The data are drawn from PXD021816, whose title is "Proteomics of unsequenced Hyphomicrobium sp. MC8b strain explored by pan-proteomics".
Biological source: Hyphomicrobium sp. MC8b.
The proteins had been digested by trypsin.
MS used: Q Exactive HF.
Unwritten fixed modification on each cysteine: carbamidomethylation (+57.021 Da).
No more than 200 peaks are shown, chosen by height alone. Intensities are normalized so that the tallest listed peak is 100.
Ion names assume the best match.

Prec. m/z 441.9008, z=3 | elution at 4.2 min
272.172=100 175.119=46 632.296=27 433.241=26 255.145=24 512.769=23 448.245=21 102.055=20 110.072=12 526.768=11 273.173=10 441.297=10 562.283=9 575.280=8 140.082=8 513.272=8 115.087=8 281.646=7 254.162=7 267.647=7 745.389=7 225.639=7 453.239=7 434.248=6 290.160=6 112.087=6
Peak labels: y1 +R at 175.12, y2 +P at 272.17, y5 +SSE at 575.28, y6 +G at 632.30, y7 +I at 745.39, b3++ +RRH at 225.64, b4++ +E at 290.16, b9++ at 526.77, y2-H2O at 254.16, y2-NH3 at 255.15, b3-NH3 at 433.24, b4-NH3 at 562.28, b4-NH3++ at 281.65, b8-H2O++ at 453.24, imm. E at 102.06, imm. H at 110.07, imm. R-NH3 at 112.09, y2 13C at 273.17, b3-NH3 13C at 434.25
Rank 1: RRHEIGSSEPR
Reliability: 99%
Modifications: none | Chemical formula: C53H90N22O18 | Theoretical neutral mass: 1322.6803 Da | Mass error: +0.2 ppm | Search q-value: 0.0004 | Order not shown by the fragments: R1-H3, S7-E9